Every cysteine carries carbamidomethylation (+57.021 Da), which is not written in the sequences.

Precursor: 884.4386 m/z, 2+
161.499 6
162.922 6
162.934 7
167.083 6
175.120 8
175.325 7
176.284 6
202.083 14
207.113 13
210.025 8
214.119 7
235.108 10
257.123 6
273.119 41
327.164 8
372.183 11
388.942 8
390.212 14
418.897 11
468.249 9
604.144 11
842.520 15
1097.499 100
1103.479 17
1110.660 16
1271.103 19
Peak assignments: y1 at 175.120 | y3 at 390.212 | y9 at 1097.499 | b2 at 202.083 | b3 at 273.119 | b4 at 372.183 | internal-AY-CO at 207.113 | internal-AY at 235.108
Peptide call: SNAVVTVPAYFNDSQR, probability 0.85
Chemical formula: C77H118N22O26
Calculated mass: 1766.8588 Da
Matched intensity: 55%
Observed mass: 1766.863 Da
Peptide ends: one end was not made by the enzyme
Residues whose order the peaks leave open: S1-N2, V5-V7, P8-D13, S14-Q15

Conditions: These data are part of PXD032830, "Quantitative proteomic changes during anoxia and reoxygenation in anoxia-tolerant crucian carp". The sample: organism: Carassius carassius. The proteins underwent trypsin digestion. Instrument = Q Exactive.